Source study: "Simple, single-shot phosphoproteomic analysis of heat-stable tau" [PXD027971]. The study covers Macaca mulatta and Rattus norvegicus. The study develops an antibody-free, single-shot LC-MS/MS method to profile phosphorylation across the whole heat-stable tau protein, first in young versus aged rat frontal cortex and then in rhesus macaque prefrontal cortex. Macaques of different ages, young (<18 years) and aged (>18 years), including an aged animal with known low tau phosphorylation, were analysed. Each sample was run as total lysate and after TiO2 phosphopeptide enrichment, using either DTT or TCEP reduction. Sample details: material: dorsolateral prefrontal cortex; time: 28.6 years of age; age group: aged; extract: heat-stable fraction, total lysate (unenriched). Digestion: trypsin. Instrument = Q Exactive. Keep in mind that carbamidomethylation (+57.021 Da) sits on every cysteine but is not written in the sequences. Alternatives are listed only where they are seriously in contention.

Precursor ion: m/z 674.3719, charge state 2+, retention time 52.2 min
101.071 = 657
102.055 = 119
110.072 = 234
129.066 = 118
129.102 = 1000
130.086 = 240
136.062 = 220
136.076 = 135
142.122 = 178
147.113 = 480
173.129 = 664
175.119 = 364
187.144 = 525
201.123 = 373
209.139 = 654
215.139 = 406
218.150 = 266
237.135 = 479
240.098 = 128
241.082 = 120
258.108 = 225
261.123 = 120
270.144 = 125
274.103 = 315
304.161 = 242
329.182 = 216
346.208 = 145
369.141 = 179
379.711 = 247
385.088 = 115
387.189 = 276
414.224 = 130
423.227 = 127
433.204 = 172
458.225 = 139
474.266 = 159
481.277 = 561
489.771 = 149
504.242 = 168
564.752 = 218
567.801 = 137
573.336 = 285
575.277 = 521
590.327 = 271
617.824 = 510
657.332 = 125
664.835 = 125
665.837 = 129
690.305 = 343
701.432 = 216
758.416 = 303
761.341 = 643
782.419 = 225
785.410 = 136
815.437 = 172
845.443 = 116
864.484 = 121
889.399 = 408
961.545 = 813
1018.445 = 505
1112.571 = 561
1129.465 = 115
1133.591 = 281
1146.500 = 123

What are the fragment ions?
147.11	y1
218.15	y2
346.21	y3
474.27	y4
573.34	y5
701.43	y6
864.48	y7
961.55	y8
481.28	y8++
1133.59	y10
617.82	y11++
215.14	b2
387.19	b4
129.10	y1-H2O
130.09	y1-NH3
201.12	y2-NH3
329.18	y3-NH3
1112.57	b10-H2O
187.14	a2
274.10	internal-TGD
504.24	internal-DPYK
101.07	imm Q
136.08	imm Y

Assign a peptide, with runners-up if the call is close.
ITGDPYKVQQAK (90%)